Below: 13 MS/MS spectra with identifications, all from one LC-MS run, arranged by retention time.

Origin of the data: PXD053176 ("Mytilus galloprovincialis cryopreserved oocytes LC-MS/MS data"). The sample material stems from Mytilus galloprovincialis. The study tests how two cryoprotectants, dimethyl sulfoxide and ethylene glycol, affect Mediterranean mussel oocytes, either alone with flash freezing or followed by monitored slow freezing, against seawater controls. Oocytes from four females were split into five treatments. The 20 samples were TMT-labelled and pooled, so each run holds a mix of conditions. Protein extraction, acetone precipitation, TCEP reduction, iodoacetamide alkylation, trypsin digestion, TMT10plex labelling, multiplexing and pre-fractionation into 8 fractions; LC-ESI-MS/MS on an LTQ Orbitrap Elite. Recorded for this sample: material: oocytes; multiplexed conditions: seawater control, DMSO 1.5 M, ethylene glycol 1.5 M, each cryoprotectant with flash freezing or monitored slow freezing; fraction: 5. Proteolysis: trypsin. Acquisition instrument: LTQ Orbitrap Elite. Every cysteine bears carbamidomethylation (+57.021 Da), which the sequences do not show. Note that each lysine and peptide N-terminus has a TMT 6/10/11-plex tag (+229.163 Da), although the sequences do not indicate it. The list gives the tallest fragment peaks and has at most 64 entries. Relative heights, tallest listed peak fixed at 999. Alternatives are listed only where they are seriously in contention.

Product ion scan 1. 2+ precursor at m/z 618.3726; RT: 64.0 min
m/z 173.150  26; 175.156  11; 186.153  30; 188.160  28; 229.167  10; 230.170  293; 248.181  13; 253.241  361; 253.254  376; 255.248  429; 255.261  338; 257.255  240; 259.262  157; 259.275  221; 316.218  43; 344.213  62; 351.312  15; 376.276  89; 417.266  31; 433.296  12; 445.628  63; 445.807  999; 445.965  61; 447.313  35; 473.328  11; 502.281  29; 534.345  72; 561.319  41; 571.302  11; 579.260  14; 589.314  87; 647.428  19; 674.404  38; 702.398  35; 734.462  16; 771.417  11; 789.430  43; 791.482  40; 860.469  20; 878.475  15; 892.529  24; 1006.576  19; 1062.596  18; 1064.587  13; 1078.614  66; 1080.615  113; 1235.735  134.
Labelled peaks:
  230.17 intact tag
  1235.74 precursor
  376.28 y1
  589.31 b4
  534.35 y3
  344.21 b1
  316.22 a1
  789.43 b6
  561.32 a4
  791.48 y6
  674.40 a5
  702.40 b5
  447.31 y2
  417.27 a2
  502.28 b3
  892.53 y7
  860.47 b7
  647.43 y4
  734.46 y5
  571.30 b4-18
  771.42 b6-18
Assignment: NTGSISAK
Confidence: 0.90

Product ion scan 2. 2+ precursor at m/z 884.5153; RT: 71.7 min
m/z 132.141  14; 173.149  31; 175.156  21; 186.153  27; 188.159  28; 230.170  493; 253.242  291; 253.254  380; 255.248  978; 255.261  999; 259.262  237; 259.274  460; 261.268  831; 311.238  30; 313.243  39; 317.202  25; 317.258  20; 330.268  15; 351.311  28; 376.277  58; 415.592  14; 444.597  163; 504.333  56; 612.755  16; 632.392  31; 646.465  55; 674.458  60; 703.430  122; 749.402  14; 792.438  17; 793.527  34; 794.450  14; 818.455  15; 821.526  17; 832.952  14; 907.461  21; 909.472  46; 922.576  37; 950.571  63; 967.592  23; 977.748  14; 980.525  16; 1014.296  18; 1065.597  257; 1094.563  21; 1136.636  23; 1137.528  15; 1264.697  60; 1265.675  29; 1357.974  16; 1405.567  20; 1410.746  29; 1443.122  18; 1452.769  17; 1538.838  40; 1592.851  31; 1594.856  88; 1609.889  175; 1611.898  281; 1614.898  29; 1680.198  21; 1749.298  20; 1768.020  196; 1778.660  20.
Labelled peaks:
  230.17 intact tag
  1065.60 b5
  1768.02 precursor
  703.43 y4
  950.57 b4
  674.46 b2
  1264.70 b7
  376.28 y1
  504.33 y2
  646.47 a2
  922.58 a4
  793.53 a3
  632.39 y3
  317.20 b1
  1136.64 b6
  1094.56 y7
  821.53 b3
  818.46 y5
Assignment: SKFEDAQQK
Confidence: 0.90

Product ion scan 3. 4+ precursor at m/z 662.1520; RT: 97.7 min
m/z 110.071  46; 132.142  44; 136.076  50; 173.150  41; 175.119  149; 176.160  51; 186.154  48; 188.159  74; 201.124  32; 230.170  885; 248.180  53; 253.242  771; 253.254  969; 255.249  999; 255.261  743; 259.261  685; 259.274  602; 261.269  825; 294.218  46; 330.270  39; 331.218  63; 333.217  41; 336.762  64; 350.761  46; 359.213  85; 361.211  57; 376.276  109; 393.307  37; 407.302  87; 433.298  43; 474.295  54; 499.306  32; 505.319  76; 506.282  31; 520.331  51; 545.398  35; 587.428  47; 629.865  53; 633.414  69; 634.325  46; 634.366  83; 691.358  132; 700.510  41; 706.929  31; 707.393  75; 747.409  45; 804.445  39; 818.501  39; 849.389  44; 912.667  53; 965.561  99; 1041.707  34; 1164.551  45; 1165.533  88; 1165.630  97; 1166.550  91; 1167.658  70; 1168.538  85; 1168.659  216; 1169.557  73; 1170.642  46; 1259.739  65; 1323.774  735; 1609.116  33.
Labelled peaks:
  230.17 intact tag
  376.28 y1
  407.30 b3^2+
  634.37 y3
  505.32 y2
  912.67 b4
  587.43 b1
  294.22 b1^2+
  350.76 b2^2+
  700.51 b2
  1041.71 b5
  706.93 b8^2+
Assignment: KLIVEQQDKELEEK
Confidence: 0.90

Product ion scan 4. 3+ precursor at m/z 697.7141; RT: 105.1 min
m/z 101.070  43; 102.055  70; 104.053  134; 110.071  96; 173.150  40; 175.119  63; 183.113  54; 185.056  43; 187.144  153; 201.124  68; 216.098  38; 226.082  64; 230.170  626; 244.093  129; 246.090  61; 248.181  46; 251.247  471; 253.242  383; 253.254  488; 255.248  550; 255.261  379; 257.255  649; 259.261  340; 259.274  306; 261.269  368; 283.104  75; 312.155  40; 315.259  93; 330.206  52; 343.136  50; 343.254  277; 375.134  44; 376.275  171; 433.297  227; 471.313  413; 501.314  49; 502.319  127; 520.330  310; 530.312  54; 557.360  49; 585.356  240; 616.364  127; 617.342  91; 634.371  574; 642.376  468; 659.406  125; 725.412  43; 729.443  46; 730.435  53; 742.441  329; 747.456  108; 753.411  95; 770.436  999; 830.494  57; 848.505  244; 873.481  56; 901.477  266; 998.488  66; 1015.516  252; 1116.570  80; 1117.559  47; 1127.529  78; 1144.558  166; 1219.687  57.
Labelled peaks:
  770.44 b5
  230.17 intact tag
  634.37 y4
  642.38 b4
  471.31 b2
  742.44 a5
  520.33 y3
  343.25 b1
  901.48 b6
  1015.52 b7
  848.51 y6
  585.36 b3
  433.30 y2
  376.28 y1
  1144.56 b8
  104.05 imm M
  244.09 internal-NE
  502.32 y3-18
  616.36 y4-18
  747.46 y5
  753.41 b5-17
  315.26 a1
  617.34 y4-17
  1116.57 a8
  1127.53 b8-17
  102.06 imm E
  201.12 internal-VT
  998.49 b7-17
  226.08 internal-NE-18
  246.09 internal-MN
  830.49 y6-18
  873.48 a6
  183.11 internal-VT-18
  730.44 y5-17
  557.36 a3
  729.44 y5-18
  375.13 internal-MNE
  101.07 imm Q
  216.10 internal-NE-28
Assignment: LQNGQMNEVTLNSGK
Confidence: 0.99

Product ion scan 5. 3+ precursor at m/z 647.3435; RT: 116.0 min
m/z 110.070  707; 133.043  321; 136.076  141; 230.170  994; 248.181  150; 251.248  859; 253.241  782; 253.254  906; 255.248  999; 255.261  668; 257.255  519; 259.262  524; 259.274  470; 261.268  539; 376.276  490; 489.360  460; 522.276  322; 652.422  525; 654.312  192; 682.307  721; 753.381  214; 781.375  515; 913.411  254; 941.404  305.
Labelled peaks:
  230.17 intact tag
  682.31 b3
  110.07 imm H
  652.42 y3
  781.38 b4
  376.28 y1
  489.36 y2
  522.28 b2
  133.04 imm C(cam)
  941.40 b5
  913.41 a5
  753.38 a4
  654.31 a3
  136.08 imm Y
Assignment: YECVCPLHYIK
Confidence: 0.99

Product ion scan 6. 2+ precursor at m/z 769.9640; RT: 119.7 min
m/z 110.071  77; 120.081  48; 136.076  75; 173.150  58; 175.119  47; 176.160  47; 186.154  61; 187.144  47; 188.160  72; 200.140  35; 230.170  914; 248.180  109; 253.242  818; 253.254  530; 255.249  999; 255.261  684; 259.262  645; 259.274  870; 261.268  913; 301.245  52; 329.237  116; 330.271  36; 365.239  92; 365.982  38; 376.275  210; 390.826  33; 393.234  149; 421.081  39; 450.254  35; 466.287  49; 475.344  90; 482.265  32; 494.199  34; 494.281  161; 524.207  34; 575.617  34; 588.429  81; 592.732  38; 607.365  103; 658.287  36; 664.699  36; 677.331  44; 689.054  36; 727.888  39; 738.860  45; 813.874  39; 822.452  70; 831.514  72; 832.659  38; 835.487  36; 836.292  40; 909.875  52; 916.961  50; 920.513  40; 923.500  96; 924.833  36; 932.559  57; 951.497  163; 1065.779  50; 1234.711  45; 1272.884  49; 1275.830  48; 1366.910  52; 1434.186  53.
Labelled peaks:
  230.17 intact tag
  376.28 y1
  951.50 b6
  494.28 b2
  393.23 b1
  607.37 b3
  923.50 a6
  365.24 a1
  475.34 y2
  588.43 y3
  136.08 imm Y
  831.51 y5
  822.45 b5
  932.56 y6
  466.29 a2
Assignment: YTLTNELVK
Confidence: 0.90

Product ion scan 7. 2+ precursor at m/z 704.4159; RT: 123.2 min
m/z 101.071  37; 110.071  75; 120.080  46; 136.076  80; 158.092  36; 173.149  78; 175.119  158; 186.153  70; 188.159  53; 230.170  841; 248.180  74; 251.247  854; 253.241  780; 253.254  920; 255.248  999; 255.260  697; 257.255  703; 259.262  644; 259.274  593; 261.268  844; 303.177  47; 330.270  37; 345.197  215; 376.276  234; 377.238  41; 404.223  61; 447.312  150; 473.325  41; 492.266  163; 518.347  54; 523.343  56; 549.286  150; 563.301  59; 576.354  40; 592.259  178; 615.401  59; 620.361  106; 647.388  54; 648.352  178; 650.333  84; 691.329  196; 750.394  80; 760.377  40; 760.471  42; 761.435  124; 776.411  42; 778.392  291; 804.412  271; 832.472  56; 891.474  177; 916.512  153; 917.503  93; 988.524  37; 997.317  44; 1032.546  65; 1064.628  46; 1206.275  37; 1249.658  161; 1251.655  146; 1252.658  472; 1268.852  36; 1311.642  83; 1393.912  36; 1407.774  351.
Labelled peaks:
  230.17 intact tag
  376.28 y1
  345.20 b1
  648.35 b4
  492.27 b2
  447.31 y2
  549.29 b3
  761.44 b5
  620.36 a4
  1032.55 b8
  832.47 b6
  647.39 y4
  120.08 imm F
  760.47 y5
  576.35 y3
Assignment: DFGVLAEAK
Confidence: 0.90

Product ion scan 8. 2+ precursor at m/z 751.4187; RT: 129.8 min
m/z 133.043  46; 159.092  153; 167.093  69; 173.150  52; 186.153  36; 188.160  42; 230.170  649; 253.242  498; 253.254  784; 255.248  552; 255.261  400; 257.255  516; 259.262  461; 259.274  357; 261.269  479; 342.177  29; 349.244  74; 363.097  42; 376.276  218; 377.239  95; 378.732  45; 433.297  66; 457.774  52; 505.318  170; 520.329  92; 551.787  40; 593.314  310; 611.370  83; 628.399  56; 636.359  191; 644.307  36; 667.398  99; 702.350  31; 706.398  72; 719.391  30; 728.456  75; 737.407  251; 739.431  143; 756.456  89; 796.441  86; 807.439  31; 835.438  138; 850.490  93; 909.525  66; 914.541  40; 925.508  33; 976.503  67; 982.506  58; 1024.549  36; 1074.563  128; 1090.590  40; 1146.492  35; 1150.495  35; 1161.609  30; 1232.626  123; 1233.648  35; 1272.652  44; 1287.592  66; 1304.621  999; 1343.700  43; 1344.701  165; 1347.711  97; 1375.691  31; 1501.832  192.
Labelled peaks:
  230.17 intact tag
  593.31 b3
  376.28 y1
  1501.83 precursor
  835.44 b5
  667.40 y4
  377.24 b1
  520.33 y3
  796.44 y5
  349.24 a1
  706.40 b4
  433.30 y2
  909.53 y6
  982.51 b6
  1024.55 y7
  807.44 a5
Assignment: FTDIEFSGK
Confidence: 0.90
Probably co-isolated: RLEQWCSDVLTMEK, 3+, precursor 751.73. Ions: y2 505.32, b3 628.40, y3 636.36, y4 737.41, b4 756.46, y5 850.49, b8 1304.62

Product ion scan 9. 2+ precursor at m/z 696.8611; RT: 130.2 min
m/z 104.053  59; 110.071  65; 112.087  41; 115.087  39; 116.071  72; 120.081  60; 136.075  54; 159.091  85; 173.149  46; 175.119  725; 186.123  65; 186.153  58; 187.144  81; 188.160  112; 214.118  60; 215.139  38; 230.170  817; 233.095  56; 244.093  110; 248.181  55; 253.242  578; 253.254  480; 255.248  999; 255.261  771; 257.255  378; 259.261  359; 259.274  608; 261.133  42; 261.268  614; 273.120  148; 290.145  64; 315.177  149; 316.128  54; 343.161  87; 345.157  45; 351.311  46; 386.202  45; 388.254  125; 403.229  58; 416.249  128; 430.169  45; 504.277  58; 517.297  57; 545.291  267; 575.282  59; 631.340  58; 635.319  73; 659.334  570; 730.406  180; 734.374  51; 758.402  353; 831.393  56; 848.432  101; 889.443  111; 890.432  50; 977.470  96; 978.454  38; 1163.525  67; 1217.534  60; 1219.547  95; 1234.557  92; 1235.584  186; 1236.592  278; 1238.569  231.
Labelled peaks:
  230.17 intact tag
  175.12 y1
  659.33 b3
  758.40 b4
  545.29 b2
  730.41 a4
  273.12 y2-17
  416.25 b1
  388.25 a1
  889.44 b5
  848.43 y7
  977.47 y8
  343.16 internal-ENV
  159.09 imm W
  635.32 y5
  290.15 y2
  104.05 imm M
  631.34 a3
  403.23 y3
  504.28 y4
  517.30 a2
  386.20 y3-17
  345.16 internal-NVM
  112.09 imm R-17
Assignment: WENVMTLDR
Confidence: 0.99

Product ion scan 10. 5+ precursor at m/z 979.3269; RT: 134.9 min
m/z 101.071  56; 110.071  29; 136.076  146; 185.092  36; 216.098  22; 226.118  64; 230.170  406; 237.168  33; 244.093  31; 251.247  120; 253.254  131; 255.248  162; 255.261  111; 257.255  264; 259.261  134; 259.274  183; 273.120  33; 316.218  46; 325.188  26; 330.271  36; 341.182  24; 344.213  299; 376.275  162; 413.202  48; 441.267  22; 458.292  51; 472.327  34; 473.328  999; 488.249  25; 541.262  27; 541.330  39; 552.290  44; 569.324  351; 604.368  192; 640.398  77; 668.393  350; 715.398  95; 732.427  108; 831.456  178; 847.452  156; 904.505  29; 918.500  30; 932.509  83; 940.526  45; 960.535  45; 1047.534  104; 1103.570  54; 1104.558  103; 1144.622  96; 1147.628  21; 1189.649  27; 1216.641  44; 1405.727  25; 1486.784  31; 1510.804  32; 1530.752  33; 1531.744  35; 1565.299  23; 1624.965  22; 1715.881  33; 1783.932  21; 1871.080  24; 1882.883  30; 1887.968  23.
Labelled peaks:
  473.33 y2
  230.17 intact tag
  569.32 b3
  668.39 b4
  344.21 b1
  604.37 y3
  831.46 b5
  376.28 y1
  847.45 y5
  136.08 imm Y
  732.43 y4
  1144.62 y8
  715.40 y4-17
  932.51 b6
  640.40 a4
  226.12 internal-PQ
  101.07 imm Q
  1103.57 b8
  413.20 internal-PSLD
  316.22 a1
  940.53 internal-PDQLEK
  960.54 y6
  1216.64 b9
  541.33 a3
  185.09 internal-PS
  237.17 y2^2+
  273.12 internal-TNG
  244.09 internal-DQ
  904.51 a6
  110.07 imm H
  541.26 internal-PSLDQ
  325.19 internal-PQV
  488.25 internal-PQVY
  441.27 b2
  216.10 internal-TN
Assignment: NPQVYTNGLQADVHDKPDQLEKPLTMQPSLDQMPK
Confidence: 0.90

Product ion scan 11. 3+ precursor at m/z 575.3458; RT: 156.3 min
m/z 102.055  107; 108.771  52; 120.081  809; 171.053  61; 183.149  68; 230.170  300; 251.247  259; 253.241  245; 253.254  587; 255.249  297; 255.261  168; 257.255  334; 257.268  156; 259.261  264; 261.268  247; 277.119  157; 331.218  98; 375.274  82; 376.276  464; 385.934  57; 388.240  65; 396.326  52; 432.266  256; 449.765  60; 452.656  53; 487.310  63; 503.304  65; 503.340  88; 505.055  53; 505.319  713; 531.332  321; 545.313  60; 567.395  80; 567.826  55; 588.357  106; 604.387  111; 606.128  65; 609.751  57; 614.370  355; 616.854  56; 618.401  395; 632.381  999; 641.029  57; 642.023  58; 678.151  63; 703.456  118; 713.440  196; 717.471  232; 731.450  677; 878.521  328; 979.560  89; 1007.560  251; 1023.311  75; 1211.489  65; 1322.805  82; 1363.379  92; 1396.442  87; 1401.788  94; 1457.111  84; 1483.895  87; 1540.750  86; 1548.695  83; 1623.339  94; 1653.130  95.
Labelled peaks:
  632.38 b4
  120.08 imm F
  505.32 y2
  731.45 b5
  376.28 y1
  618.40 y3
  614.37 b4-18
  878.52 b6
  531.33 b3
  230.17 intact tag
  432.27 b2
  1007.56 b7
  717.47 y4
  713.44 b5-18
  277.12 internal-FE
  703.46 a5
  604.39 a4
  102.06 imm E
  331.22 b1
  979.56 a7
  503.34 a3
  487.31 y2-18
Assignment: TTVTVFEVLEK
Confidence: 0.99

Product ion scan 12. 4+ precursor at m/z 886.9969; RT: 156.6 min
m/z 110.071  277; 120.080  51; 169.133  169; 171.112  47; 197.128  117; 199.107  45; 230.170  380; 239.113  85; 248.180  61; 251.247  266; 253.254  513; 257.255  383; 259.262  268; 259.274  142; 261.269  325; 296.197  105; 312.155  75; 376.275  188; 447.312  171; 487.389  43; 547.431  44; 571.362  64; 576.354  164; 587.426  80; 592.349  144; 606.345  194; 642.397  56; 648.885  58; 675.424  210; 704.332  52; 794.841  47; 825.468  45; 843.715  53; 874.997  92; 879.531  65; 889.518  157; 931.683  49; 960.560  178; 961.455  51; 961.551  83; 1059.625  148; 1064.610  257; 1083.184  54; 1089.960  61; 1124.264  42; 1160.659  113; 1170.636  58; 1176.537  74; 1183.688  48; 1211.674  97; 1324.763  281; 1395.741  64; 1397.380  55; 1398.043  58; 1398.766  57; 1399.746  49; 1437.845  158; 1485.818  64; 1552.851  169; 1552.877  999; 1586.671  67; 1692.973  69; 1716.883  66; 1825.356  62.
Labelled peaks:
  1552.88 b9
  230.17 intact tag
  1324.76 b7
  110.07 imm H
  1064.61 b5
  675.42 y4
  606.35 b6^2+
  376.28 y1
  960.56 y7
  447.31 y2
  169.13 internal-PV-28
  576.35 y3
  1437.85 b8
  889.52 y6
  1059.63 y8
  197.13 internal-PV
  1160.66 y9
  296.20 internal-PVV
  1211.67 b6
  875.00 b11^2+
  239.11 internal-TH
  587.43 b1
  312.16 internal-DPV
  879.53 b3
  1398.77 y11
  120.08 imm F
  1183.69 a6
  171.11 internal-VA
  825.47 b10^2+
  199.11 internal-PT
Assignment: KYEQGFILDPVVMAPTHTVADVVEAK
Confidence: 0.99

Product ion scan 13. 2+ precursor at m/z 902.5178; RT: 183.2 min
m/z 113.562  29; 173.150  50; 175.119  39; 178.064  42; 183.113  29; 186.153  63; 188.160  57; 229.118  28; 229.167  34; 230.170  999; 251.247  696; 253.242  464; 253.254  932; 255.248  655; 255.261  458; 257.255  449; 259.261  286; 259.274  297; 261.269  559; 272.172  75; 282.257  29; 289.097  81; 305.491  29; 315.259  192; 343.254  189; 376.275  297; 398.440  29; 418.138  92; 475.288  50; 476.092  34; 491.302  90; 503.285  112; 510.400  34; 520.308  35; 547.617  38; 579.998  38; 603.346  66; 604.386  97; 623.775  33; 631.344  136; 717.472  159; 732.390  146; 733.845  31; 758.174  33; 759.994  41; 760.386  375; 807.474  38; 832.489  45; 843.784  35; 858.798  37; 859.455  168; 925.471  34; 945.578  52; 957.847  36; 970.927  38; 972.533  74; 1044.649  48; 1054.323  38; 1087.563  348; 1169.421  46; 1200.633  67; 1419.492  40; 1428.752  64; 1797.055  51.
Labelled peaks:
  230.17 intact tag
  760.39 b4
  1087.56 b7
  376.28 y1
  315.26 a1
  343.25 b1
  859.46 b5
  717.47 y4
  732.39 a4
  631.34 b3
  503.29 b2
  604.39 y3
  418.14 internal-CQE
  491.30 y2
  972.53 b6
  603.35 a3
  1428.75 b10
  945.58 y6
  475.29 a2
  1044.65 y7
  832.49 y5
Assignment: ICQEVLDLLDK
Confidence: 0.99